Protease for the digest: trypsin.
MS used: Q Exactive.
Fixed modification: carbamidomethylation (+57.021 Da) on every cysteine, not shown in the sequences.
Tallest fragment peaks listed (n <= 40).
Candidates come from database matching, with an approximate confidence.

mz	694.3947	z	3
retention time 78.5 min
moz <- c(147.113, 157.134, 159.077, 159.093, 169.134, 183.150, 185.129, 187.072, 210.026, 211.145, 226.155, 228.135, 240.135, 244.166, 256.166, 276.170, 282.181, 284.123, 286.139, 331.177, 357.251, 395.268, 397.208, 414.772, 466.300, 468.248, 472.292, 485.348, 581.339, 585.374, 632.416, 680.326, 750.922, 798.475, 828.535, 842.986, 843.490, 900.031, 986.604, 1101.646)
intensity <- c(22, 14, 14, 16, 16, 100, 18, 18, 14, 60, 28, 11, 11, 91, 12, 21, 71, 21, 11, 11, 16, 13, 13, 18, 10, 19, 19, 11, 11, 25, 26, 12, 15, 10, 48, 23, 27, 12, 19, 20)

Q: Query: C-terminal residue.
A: K = lysine.

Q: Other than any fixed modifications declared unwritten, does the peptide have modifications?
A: No.

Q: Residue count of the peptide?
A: Residue count: 20.

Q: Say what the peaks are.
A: y1 = 147.113, int LA-CO = 157.134, a2 = 159.077, int PL-CO = 183.150, int LA = 185.129, b2 = 187.072, int PL = 211.145, y2-H2O = 226.155, y2 = 244.166, int ALA = 256.166, int FK = 276.170, int PLA = 282.181, b3 = 284.123, y3 = 357.251, int PLAL = 395.268, b4 = 397.208, y7^2+ = 414.772, int PLALA = 466.300, b5 = 468.248, int PVFK = 472.292, y4 = 485.348, b6 = 581.339, int PVFKL = 585.374, y5 = 632.416, y14^2+ = 750.922, y15-H2O^2+ = 798.475, y7 = 828.535, y16^2+ = 842.986, y16^2+ iso1 = 843.490, y9 = 986.604, y10 = 1101.646

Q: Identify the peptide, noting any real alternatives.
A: ADPLALAAEKDGTPVFKLPK
Conf.: confident

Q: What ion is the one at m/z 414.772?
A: m/z 414.772 = y7^2+; the last 7 residues (PVFKLPK), charge 2+.

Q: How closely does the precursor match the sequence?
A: The error is +2.6 ppm relative to the theoretical m/z of 694.3929.

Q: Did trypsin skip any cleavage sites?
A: Uncut after K10 and K17; total 2.